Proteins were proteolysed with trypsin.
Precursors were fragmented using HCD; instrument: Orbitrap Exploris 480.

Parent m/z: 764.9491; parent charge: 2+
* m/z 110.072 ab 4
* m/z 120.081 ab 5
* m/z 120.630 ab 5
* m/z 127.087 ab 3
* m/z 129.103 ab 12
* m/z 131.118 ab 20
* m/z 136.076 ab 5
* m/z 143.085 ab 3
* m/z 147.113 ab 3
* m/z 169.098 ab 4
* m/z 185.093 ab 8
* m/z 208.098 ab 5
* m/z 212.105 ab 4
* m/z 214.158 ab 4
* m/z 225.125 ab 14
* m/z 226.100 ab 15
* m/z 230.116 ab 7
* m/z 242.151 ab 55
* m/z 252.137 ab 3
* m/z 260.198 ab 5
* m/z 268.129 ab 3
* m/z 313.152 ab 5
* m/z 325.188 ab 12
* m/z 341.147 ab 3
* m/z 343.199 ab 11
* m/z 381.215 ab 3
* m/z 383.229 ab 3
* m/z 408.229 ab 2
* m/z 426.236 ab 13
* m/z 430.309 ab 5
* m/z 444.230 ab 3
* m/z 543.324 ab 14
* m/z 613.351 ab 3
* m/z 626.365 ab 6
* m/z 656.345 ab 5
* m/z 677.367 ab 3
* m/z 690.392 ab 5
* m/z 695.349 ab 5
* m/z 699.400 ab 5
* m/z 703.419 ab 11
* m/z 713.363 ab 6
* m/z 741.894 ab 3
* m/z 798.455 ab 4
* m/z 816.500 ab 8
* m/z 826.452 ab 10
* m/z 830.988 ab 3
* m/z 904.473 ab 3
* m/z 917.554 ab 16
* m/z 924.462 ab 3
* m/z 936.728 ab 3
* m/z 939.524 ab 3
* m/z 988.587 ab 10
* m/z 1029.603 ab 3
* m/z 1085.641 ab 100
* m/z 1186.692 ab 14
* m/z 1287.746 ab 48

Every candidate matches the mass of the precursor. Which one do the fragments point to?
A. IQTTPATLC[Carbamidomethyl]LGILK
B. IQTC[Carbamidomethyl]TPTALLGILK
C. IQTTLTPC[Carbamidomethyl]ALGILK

Choose A, IQTTPATLC[Carbamidomethyl]LGILK. Compare the matched b and y ions: 13 for A, 7 for B and 9 for C.

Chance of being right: 0.99
Peaks accounted for:
129.103	y1-18
147.113	y1
169.098	PA internal
212.105	QT-18 internal
214.158	a2
225.125	b2-17
230.116	QT internal
242.151	b2
260.198	y2
325.188	b3-18
343.199	b3
383.229	PATL internal
426.236	b4-18
430.309	y4
444.230	LC[Carbamidomethyl]LG internal
543.324	y10(2+)
656.345	PATLC[Carbamidomethyl]L internal
699.400	y13-18(2+)
703.419	y6
816.500	y7
917.554	y8
988.587	y9
1085.641	y10
1186.692	y11
1287.746	y12